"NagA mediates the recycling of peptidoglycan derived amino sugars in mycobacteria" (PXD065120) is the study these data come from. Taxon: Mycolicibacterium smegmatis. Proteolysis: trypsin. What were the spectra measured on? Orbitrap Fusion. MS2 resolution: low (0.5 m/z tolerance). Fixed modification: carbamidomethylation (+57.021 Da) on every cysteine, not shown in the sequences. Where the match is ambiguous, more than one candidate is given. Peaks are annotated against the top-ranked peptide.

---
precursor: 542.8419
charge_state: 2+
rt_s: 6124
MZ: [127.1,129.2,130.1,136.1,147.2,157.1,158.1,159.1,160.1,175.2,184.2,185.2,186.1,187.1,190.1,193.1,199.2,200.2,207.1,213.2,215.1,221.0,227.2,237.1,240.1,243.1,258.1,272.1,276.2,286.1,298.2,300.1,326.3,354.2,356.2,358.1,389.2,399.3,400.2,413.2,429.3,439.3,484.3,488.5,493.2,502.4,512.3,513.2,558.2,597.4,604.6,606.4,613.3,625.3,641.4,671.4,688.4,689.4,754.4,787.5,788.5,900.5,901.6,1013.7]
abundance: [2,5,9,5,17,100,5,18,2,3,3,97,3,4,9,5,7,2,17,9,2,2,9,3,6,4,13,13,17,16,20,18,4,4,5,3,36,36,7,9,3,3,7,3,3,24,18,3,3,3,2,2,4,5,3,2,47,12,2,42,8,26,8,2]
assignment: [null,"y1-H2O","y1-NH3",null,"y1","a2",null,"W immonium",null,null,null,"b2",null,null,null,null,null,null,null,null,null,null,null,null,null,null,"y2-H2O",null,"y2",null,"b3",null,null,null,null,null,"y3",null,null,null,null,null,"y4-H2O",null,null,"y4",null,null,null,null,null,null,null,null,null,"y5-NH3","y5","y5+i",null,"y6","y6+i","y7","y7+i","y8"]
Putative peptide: ALLVWLLEK (near certain)
Monoisotopic mass: 1083.6692 Da; Mass error: +0.0 ppm; Share of listed intensity explained: 65%; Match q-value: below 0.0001; Protein: Ornithine carbamoyltransferase (argF, A0QYS8); Measured neutral mass: 1083.669 Da; Order taken from the database: none